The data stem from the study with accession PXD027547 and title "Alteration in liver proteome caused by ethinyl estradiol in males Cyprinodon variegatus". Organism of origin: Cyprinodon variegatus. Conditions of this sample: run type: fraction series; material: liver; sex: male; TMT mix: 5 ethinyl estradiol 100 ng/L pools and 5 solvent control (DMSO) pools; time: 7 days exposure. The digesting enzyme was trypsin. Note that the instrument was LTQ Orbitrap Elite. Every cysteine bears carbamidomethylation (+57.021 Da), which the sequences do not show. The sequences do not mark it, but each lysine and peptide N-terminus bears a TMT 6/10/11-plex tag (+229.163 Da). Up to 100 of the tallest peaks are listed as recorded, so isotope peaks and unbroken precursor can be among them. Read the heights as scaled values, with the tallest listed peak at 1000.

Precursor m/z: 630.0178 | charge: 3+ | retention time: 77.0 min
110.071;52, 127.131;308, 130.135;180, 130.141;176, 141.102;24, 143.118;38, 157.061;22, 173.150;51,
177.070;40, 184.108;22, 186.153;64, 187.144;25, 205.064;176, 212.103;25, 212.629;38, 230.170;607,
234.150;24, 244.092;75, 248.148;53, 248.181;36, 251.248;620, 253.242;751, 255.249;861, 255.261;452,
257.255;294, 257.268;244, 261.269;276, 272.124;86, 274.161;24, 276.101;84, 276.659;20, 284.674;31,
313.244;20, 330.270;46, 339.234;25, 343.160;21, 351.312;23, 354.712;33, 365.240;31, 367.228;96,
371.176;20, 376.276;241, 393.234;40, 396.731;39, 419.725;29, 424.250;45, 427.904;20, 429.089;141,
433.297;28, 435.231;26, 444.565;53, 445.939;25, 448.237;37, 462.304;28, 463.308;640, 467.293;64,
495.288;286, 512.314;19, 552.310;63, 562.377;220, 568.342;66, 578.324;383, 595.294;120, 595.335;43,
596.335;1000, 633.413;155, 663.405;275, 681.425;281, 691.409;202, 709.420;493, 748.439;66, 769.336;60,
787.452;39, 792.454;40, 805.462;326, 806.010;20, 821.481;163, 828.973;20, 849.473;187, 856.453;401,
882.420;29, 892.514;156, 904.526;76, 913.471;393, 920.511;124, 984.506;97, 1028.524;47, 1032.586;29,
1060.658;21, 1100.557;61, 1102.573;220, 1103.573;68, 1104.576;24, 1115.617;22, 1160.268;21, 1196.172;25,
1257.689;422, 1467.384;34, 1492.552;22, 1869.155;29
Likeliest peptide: HGATIM[Oxidation]GAVGDAVSK - high, 99%
Modifications: oxidation on M6
Monoisotopic mass: 1887.0290 Da
Mass error: +1.4 ppm
Share of listed intensity explained: 54%
Backbone bonds with an ion: 14 of 14
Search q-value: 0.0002
Protein's organism: Cyprinodon variegatus
Assigned peaks:
- b4, 596.335
- y2, 463.308
- intact tag, 230.170
- b5, 709.420
- b6, 856.453
- b7, 913.471
- b4-H2O, 578.324
- y6, 805.462
- reporter, 127.131
- b3, 495.288
- a5, 681.425
- y1, 376.276
- y3, 562.377
- b5-H2O, 691.409
- b7-CH4SO, 849.473
- reporter, 130.135
- reporter, 130.141
- y4, 633.413
- b8-CH4SO, 920.511
- b8, 984.506
- b1, 367.228
- int. VGD, 272.124
- int. M[Oxidation]GA, 276.101
- y7, 904.526
- int. GDA, 244.092
- y5, 748.439
- a4, 568.342
- a3, 467.293
- b3^2, 248.148
- immonium H, 110.071
- b2, 424.250
- b6-CH4SO, 792.454
- y6-H2O, 787.452
- b2^2, 212.629
- b7-H2O^2, 448.237
- y9, 1032.586
- b6-H2O^2, 419.725
- a1, 339.234
- int. AVGD, 343.160